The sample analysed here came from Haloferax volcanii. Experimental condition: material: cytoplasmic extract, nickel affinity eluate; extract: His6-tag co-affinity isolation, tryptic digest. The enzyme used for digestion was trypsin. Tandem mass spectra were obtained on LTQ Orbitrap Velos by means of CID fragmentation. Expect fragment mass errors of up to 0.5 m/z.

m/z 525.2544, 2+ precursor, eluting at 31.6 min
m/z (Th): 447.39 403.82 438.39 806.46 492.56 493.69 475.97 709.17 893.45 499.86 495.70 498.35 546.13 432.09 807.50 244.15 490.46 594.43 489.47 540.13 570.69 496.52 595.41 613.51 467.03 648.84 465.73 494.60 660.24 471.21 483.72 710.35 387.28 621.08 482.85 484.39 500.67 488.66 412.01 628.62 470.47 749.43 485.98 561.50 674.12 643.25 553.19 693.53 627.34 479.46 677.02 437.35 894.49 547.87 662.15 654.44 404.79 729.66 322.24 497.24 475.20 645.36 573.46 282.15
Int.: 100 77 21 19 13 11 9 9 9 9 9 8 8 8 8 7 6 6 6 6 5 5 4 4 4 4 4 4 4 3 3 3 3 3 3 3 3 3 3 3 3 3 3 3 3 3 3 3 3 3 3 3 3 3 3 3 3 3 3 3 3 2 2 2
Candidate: GVSPDSGQFR - 99%
Elemental formula: C44H68N14O16
Calculated monoisotopic mass: 1048.4938 Da
Share of listed intensity explained: 46%
Bond coverage: 3 of 9
Precursor neutral mass: 1048.494 Da
Order taken from the database: G1-V2, P4-Q8, F9-R10
What each peak is:
- 244.15: b3
- 322.24: y2
- 403.82: y7^2
- 447.39: y8^2
- 806.46: y7
- 807.50: y7 iso1
- 893.45: y8
- 894.49: y8 iso1